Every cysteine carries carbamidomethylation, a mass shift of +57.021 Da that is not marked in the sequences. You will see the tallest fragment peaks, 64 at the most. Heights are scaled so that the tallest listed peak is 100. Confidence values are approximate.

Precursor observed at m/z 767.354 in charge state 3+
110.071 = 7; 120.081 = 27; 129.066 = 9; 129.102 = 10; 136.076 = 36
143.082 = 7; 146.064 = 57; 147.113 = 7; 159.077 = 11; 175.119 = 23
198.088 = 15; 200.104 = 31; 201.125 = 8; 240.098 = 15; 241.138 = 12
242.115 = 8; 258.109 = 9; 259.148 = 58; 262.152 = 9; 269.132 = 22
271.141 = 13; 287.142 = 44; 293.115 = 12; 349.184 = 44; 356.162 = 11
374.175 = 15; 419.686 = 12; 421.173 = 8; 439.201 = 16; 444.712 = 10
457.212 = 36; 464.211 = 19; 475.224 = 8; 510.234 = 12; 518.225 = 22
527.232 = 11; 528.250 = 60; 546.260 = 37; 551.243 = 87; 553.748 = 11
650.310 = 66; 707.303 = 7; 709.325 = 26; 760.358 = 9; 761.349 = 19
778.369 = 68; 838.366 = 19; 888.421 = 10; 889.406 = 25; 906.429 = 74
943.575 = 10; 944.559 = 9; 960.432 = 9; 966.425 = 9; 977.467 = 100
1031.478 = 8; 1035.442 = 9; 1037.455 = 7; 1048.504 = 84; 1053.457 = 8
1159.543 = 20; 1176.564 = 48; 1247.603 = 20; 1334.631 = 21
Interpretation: [Acetyl]-MLSTAYEQSAQAAQQVSDSSR
Confidence: 75%
Observed mass: 2299.040 Da
Identified fragments: {"y1+": 175.119, "y2+": 262.152, "y3+": 349.184, "y4+": 464.211, "y5+": 551.243, "y6+": 650.310, "y7+": 778.369, "y8+": 906.429, "y9+": 977.467, "y10+": 1048.504, "y11+": 1176.564, "y12+": 1247.603, "y13+": 1334.631, "b2+": 287.142, "b3+": 374.175, "b4+": 475.224, "b5+": 546.260, "b6+": 709.325, "b7+": 838.366, "b8+": 966.425, "b9+": 1053.457, "y7-H2O+": 760.358, "y8-H2O+": 888.421, "y8-NH3+": 889.406, "y8-H2O++": 444.712, "y9-NH3+": 960.432, "y10-NH3+": 1031.478, "y11-NH3+": 1159.543, "b2-H2O+": 269.132, "b3-H2O+": 356.162, "b4-H2O+": 457.212, "b5-H2O+": 528.250, "b9-H2O+": 1035.442, "a1+": 146.064, "a2+": 259.148, "precursor-H2O+++": 761.349, "int. AA": 143.082, "int. SA": 159.077, "int. AQ": 200.104, "int. LS": 201.125, "int. EQ-H2O": 240.098, "int. EQ": 258.109, "int. AQA": 271.141, "int. YE": 293.115, "int. YEQ": 421.173, "Y immonium": 136.076}

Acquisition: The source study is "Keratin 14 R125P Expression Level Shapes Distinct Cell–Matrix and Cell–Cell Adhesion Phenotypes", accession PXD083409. Sample organism: Homo sapiens. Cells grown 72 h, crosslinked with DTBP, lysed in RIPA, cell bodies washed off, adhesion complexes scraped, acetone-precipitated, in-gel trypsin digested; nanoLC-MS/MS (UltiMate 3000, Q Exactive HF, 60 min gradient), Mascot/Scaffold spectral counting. Recorded for this sample: material: integrin adhesion complexes from keratinocytes; time: 72 h culture; extract: DTBP-crosslinked integrin adhesion complex isolation, in-gel trypsin digestion. Proteolysis was carried out with trypsin. Spectrometer: Q Exactive HF.